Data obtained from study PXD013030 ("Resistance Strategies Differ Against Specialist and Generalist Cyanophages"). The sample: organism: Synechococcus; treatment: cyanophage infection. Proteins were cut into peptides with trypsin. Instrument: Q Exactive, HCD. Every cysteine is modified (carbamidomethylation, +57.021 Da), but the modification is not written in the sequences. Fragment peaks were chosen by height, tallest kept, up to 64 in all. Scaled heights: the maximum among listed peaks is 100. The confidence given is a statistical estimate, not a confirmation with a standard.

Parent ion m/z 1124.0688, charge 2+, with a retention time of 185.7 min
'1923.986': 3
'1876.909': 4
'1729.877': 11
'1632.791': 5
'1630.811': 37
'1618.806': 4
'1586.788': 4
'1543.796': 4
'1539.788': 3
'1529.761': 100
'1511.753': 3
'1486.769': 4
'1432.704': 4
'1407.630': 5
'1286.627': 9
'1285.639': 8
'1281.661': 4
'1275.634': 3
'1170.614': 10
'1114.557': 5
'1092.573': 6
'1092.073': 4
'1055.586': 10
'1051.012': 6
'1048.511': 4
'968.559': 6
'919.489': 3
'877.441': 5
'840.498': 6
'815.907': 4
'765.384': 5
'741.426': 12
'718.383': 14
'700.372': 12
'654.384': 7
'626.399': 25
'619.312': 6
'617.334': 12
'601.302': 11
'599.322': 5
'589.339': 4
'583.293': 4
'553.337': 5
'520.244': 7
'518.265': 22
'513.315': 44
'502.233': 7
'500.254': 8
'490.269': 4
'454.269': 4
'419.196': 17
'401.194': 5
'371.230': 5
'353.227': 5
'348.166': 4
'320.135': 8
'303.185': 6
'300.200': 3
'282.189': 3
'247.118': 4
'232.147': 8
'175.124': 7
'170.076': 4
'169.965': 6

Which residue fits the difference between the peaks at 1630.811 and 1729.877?
A difference of 99.066 is observed; it matches valine (V), residue mass 99.068.

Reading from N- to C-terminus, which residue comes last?
Arginine, written R.

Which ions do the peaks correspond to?
ion	m/z
y15+	1529.761
y5+	513.315
y16+	1630.811
y6+	626.399
b5+	518.265
int. VTAM(+15.99)	419.196
b7+	718.383
b6+	617.334
b7-H2O+	700.372
y7+	741.426
y17+	1729.877
y11+	1055.586
y12+	1170.614
b5-H2O+	500.254
y13+	1285.639
b7-CH4SO+	654.384
precursor-CH4SO++ 13C	1092.573
y8+	840.498
y10+	968.559
b6-CH4SO+	553.337
y15++	765.384
b6-H2O+	599.322
b4+	371.230
y16++	815.907
b5-CH4SO+	454.269
y14+	1432.704
y18+	1876.909
a5+	490.269
precursor-CH4SO++	1092.073
a6+	589.339
y15-H2O+	1511.753

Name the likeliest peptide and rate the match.
#1 VVTAM(+15.99)VTPFDDSGAVDLPLAGR, 99%

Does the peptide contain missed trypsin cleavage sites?
Count: 0.

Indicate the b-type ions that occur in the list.
b4, b5, b6 and b7.

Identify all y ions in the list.
y5, y6, y7, y8, y10, y11, y12, y13, y14, y15, y16, y17 and y18.